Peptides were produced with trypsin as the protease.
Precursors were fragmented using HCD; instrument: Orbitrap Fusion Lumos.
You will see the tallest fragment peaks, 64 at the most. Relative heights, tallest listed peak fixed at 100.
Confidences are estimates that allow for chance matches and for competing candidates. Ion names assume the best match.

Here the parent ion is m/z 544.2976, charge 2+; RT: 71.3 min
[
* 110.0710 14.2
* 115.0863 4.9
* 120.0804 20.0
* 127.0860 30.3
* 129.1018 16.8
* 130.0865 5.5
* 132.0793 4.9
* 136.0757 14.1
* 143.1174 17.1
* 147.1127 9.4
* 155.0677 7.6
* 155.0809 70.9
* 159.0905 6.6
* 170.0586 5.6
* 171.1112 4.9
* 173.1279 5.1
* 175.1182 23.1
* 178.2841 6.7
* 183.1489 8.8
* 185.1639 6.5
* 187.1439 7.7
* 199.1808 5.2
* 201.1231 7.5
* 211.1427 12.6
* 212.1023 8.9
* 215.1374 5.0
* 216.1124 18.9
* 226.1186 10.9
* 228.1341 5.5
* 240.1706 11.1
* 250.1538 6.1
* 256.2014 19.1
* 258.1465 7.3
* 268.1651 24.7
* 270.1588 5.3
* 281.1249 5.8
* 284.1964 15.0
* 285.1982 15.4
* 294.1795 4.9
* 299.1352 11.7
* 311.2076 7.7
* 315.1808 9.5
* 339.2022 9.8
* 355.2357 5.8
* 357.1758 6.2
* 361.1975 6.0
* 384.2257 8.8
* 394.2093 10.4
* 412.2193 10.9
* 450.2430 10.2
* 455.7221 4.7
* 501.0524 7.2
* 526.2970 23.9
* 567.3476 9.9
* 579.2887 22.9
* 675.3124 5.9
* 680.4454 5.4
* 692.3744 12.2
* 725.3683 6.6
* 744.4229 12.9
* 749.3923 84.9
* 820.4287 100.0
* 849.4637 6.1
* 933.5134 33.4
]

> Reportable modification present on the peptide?
Modifications to report: none.

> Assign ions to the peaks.
175.1182 is y(1); 450.2430 is y(3); 579.2887 is y(4); 692.3744 is y(5); 749.3923 is y(6); 820.4287 is y(7); 933.5134 is y(8); 155.0809 is b(2); 268.1651 is b(3); 339.2022 is b(4); 250.1538 is b(3)-H2O; 127.0860 is a(2); 240.1706 is a(3); 311.2076 is a(4); 143.1174 is int(GI-CO); 171.1112 is int(GI); 183.1489 is int(PL-CO); 211.1427 is int(PL); 355.2357 is int(LAGI); 120.0804 is Imm-F

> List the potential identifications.
GPLAGIEFQR [very high]

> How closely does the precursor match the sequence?
Calculated m/z 544.2984 implies an error of -1.4 ppm.

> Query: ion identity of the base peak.
For m/z 820.4287, the assignment is y(7): the last 7 residues (AGIEFQR), charge 1+.

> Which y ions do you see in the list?
y1, y3, y4, y5, y6, y7 and y8.